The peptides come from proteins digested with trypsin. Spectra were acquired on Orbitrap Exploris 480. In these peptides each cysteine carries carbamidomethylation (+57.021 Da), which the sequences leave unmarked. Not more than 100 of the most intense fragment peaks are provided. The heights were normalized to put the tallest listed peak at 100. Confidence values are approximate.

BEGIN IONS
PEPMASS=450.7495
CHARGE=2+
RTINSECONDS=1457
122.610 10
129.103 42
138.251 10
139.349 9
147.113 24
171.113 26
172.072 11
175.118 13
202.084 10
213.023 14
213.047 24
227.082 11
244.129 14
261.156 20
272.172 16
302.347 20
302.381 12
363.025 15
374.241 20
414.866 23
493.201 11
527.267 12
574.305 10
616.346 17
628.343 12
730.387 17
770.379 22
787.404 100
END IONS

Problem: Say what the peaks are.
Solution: 147.113 -> y1, 261.156 -> y2, 374.241 -> y3, 616.346 -> y5, 730.387 -> y6, 787.404 -> y7, 171.113 -> b2, 129.103 -> y1-H2O, 244.129 -> y2-NH3, 770.379 -> y7-NH3, 172.072 -> int GN

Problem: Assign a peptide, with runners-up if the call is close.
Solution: IGNNQLNK - 99%

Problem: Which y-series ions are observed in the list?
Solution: y1, y2, y3, y5, y6 and y7.

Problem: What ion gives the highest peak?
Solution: It is y7 at m/z 787.404: the last 7 residues (GNNQLNK), charge 1+.